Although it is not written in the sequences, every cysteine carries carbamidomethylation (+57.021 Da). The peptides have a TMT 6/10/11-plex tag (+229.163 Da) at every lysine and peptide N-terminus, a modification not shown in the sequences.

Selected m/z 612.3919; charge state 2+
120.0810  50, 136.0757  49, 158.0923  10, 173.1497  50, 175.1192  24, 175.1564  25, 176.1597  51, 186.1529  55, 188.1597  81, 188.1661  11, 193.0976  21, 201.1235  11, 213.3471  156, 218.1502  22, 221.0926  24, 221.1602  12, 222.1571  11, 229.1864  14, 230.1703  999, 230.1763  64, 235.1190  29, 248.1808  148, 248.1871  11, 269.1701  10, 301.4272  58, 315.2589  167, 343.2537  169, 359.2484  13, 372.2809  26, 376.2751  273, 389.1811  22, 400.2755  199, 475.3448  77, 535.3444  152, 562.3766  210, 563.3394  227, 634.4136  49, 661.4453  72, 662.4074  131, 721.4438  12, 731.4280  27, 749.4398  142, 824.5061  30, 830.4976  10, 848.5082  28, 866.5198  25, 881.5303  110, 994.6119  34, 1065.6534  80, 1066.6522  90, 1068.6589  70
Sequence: LGYVSVK
Certainty: 0.99
Lower-ranked matches: -
Mods: only the fixed ones
Theoretical neutral mass: 1222.7691 Da
Matched intensity: 72%
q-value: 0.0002
Protein: La-related protein 6 (Larp6, Q8BN59)
Protein positions: 124-130
Measured neutral mass: 1222.769 Da
Fragment matches: 376.2751 [y1] | 475.3448 [y2] | 562.3766 [y3] | 661.4453 [y4] | 824.5061 [y5] | 881.5303 [y6] | 343.2537 [b1] | 400.2755 [b2] | 563.3394 [b3] | 662.4074 [b4] | 749.4398 [b5] | 848.5082 [b6] | 359.2484 [y1-17] | 731.4280 [b5-18] | 830.4976 [b6-18] | 315.2589 [a1] | 372.2809 [a2] | 535.3444 [a3] | 634.4136 [a4] | 721.4438 [a5] | 193.0976 [int. GY-28] | 221.0926 [int. GY] | 136.0757 [Imm-Y] | 230.1703 [tag ion]

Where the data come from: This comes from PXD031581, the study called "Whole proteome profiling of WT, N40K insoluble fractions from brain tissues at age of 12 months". Species sampled: Mus musculus. Experimental condition: run type: fraction series; material: hippocampus; time: 12 months of age; extract: RIPA-insoluble fraction (8 M urea, 2% SDS); tmt mix: wild type and N40K transgenic; fraction: 33. Protease: trypsin. Instrument = Q Exactive HF; fragmentation = HCD.